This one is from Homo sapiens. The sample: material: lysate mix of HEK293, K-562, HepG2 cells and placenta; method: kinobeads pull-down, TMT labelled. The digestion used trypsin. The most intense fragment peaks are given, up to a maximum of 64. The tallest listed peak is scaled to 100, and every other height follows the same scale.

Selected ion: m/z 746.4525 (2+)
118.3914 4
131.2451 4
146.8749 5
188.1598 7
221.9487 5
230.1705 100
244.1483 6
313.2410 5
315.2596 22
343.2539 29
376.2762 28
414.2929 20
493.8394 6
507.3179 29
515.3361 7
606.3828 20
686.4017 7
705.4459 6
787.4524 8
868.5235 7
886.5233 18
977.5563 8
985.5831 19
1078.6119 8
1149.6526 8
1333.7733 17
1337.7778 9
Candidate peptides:
  [TMT6plex]-LATGNTVVMK[TMT6plex]	99%
Modified residues: a TMT 6/10/11-plex tag on the N-terminus and a TMT 6/10/11-plex tag on K10
Calculated mass: 1490.8896 Da
Precursor mass error: +0.5 ppm
Share of listed intensity explained: 83%
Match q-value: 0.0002
Protein: Aldehyde dehydrogenase X, mitochondrial (ALDH1B1, P30837)
Taxon: Homo sapiens
Order taken from the database: G4-N5
Peak labels: 230.1705 is intact tag | 315.2596 is a1+ | 343.2539 is b1+ | 376.2762 is y1+ | 414.2929 is b2+ | 507.3179 is y2+ | 515.3361 is b3+ | 606.3828 is y3+ | 686.4017 is b5+ | 705.4459 is y4+ | 787.4524 is b6+ | 868.5235 is b7-H2O+ | 886.5233 is b7+ | 977.5563 is y7+ | 985.5831 is b8+ | 1078.6119 is y8+ | 1149.6526 is y9+